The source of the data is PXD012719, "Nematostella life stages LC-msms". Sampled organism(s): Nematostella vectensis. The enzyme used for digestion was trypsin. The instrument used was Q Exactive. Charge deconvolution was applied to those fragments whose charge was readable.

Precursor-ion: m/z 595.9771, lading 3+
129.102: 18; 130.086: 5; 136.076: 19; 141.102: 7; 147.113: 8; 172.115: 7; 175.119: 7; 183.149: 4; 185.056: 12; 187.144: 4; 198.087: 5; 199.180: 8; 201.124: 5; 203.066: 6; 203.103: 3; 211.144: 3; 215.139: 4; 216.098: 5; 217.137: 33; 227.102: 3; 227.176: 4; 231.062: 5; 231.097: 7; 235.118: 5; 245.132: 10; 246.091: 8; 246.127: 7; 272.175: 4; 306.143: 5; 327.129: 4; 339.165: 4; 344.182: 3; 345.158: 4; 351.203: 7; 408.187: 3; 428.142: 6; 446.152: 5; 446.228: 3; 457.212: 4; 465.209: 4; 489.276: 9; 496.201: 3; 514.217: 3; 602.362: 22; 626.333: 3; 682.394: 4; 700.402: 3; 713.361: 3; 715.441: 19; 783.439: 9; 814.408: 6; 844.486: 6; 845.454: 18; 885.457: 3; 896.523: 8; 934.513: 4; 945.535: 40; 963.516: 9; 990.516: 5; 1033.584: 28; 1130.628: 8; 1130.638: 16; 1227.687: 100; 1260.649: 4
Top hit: DDNTLPPHLTAFIGFK, almost certain, 99%
Chemical formula: C83H124N20O24 | Calculated mass: 1784.9097 Da | Precursor error: -0.1 ppm | Bond coverage: 10 of 15 | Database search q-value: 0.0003
Matched peaks: y1 (147.113), y3 (351.203), y6 (682.394), y7 (783.439), y8 (896.523), y9 (1033.584), y10 (1130.638), y11 (1227.687), b2 (231.062), b4 (446.152), y1-H2O (129.102), y1-NH3 (130.086), b4-H2O (428.142), a2 (203.066)